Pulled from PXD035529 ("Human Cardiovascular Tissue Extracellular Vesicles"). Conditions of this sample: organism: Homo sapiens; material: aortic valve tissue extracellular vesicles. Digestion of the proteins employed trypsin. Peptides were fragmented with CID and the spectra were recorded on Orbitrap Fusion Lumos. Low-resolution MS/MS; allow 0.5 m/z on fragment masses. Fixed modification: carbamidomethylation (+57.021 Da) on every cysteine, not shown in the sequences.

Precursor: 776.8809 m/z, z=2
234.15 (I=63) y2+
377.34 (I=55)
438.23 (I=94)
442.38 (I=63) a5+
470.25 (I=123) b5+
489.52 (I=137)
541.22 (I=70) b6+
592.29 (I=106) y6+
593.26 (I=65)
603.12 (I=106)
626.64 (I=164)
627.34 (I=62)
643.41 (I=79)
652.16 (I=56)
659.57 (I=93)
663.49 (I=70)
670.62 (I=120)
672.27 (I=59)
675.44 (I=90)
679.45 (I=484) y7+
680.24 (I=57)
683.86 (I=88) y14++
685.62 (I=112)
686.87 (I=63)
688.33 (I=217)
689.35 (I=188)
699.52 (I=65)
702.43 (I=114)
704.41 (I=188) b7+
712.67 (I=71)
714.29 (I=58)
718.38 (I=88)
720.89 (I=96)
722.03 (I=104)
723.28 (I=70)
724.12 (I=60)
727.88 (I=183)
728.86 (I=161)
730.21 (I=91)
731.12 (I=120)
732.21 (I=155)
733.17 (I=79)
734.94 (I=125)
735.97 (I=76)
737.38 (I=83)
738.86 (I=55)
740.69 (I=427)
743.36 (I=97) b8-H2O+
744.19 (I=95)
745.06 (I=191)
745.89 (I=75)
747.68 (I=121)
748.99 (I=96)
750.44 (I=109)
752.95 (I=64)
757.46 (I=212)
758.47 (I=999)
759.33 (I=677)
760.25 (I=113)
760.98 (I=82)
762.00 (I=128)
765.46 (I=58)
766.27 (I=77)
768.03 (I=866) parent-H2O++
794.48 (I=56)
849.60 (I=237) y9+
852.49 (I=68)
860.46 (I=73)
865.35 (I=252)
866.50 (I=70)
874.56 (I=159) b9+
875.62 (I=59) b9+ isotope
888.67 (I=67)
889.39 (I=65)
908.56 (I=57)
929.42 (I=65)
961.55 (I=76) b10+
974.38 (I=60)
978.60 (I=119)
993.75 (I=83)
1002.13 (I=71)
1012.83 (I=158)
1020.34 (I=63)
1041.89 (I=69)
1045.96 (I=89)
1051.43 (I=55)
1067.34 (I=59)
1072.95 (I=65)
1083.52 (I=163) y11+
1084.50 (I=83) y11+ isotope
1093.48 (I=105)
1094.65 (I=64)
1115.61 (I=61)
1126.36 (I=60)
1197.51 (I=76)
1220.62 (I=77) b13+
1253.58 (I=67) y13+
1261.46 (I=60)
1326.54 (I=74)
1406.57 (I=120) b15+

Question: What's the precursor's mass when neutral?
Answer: 1551.747 Da, obtained as 2 × (m/z − 1.00728).

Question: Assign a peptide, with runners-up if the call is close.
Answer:
1. ADIGIAM[+31.9898]GISGSDVSK (90%)

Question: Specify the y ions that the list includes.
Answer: y2, y6, y7, y9, y11, y13 and y14.

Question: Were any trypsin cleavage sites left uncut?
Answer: It has none.

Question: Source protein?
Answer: Sodium/potassium-transporting ATPase subunit alpha-2 (ATP1A2, P50993, Homo sapiens), residues 725 to 740; the same sequence is also encoded elsewhere (other genes: 1).

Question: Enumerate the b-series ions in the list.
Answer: b5, b6, b7, b9, b10, b13 and b15.